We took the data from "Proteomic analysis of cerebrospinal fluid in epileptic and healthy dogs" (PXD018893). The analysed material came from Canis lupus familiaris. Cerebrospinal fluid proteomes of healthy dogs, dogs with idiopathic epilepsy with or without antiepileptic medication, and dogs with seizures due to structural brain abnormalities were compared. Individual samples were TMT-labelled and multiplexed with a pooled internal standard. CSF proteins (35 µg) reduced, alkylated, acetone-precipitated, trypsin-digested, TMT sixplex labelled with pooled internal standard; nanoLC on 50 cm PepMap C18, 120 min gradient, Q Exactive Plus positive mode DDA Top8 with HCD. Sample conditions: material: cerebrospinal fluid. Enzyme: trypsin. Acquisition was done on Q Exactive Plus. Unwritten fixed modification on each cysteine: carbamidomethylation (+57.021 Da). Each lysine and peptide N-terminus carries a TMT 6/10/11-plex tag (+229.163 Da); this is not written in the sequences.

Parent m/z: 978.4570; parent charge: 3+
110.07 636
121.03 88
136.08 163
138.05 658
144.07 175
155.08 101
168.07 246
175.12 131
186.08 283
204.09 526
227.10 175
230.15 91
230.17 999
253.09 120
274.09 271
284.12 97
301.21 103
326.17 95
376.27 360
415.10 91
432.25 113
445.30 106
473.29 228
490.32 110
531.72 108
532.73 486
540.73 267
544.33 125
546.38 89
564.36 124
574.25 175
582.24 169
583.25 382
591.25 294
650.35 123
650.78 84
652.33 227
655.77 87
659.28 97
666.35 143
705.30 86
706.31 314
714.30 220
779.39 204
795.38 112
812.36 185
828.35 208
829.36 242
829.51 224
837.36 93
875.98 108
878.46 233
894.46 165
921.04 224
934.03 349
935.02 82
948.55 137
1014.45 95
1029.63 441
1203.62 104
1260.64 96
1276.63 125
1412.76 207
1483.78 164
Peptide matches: {"AMYGCH(ox)DTYTLDGPEVVECNK": 0.65, "AM(ox)YGCHDTYTLDGPEVVECNK": 0.30}
Positional isomers that this scan does not fully resolve.
Organism: Canis lupus
Neutral mass: 2932.349 Da
Assignments, assuming the first:
m/z 376.27: y1
m/z 490.32: y2
m/z 650.35: y3
m/z 779.39: y4
m/z 878.46: y5
m/z 1203.62: y8
m/z 1260.64: y9
m/z 301.21: b1
m/z 432.25: b2
m/z 652.33: b4
m/z 812.36: b5
m/z 540.73: b7²⁺
m/z 591.25: b8²⁺
m/z 837.36: b12²⁺
m/z 473.29: y2-NH3
m/z 531.72: b7-H2O²⁺
m/z 582.24: b8-H2O²⁺
m/z 714.30: b10-H2O²⁺
m/z 828.35: b12-H2O²⁺
m/z 284.12: int. GPE
m/z 326.17: int. PEV
m/z 110.07: imm. H
m/z 136.08: imm. Y
m/z 230.17: tag ion